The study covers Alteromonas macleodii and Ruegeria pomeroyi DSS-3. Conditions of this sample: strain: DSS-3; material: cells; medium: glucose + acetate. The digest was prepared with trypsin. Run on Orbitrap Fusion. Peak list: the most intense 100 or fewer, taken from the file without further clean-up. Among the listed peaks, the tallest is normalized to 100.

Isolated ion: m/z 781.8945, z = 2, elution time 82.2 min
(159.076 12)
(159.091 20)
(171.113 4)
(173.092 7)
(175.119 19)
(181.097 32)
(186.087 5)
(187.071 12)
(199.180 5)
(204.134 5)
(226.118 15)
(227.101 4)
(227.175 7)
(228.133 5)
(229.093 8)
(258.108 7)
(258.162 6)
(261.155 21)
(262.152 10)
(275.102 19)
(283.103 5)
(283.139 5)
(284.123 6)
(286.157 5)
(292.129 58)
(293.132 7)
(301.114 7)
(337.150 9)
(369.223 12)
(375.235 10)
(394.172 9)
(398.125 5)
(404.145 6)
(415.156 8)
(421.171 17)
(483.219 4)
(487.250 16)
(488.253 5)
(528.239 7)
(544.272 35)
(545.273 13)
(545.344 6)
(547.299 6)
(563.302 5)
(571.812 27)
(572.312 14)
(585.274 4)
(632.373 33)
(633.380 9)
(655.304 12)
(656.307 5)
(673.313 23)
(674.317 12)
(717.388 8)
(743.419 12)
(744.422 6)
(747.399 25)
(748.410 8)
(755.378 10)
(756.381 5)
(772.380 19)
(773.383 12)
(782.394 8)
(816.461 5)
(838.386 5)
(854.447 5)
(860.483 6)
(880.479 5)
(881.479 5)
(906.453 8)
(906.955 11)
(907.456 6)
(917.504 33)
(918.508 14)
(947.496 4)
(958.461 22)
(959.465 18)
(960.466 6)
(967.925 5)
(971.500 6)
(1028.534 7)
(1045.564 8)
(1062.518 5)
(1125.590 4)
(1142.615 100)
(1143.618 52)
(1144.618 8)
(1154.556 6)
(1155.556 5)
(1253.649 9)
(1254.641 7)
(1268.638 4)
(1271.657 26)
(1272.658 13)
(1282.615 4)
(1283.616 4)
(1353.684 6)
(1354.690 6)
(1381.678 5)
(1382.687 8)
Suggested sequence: YQEPQGLDSGILSR
Probability: 99%
PTMs: none; Elemental formula: C67H107N19O24; Monoisotopic mass: 1561.7736 Da; Matched intensity: 51%; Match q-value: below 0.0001; Protein match: Lipoprotein, putative (SPO1349, Q5LTR4); Location: 148-161; Measured neutral mass: 1561.774 Da; Order not fixed by the main ion series: Y1-Q2, G10-I11
Identified fragments: 1142.615 y11, 292.129 b2, 1143.618 y11 isotope, 917.504 y9, 632.373 y6, 571.812 y11^2+, 1271.657 y12, 747.399 y7, 175.119 y1, 275.102 b2-NH3, 421.171 b3, 226.118 PQ internal, 918.508 y9 isotope, 572.312 y11^2+ isotope, 1272.658 y12 isotope, 262.152 y2, 375.235 y3, 1253.649 y12-H2O, 633.380 y6 isotope, 1382.687 y13-NH3, 1045.564 y10, 1144.618 y11 2nd isotope, 258.108 QE internal, 227.175 IL internal, 1028.534 y10-NH3, 293.132 b2 isotope, 860.483 y8, 404.145 b3-NH3, 545.344 y5, 563.302 y11-NH3^2+, 199.180 IL-CO internal, 283.139 PQG internal, 186.087 QG internal, 1125.590 y11-NH3, 227.101 EP internal, 1283.616 b12-H2O, 171.113 GL internal, 483.219 QEPQ internal
Probably co-isolated: DANNLGIRDGQQVWVEGPEGGK [z=3] - 187.071 b2, 204.134 y2, 261.155 y3, 301.114 b3, 415.156 b4, 487.250 y5, 528.239 b5, 544.272 y6, 673.313 y7, 772.380 y8, 854.447 b8, 958.461 y9, 1154.556 b11, 1282.615 b12, 1381.678 b13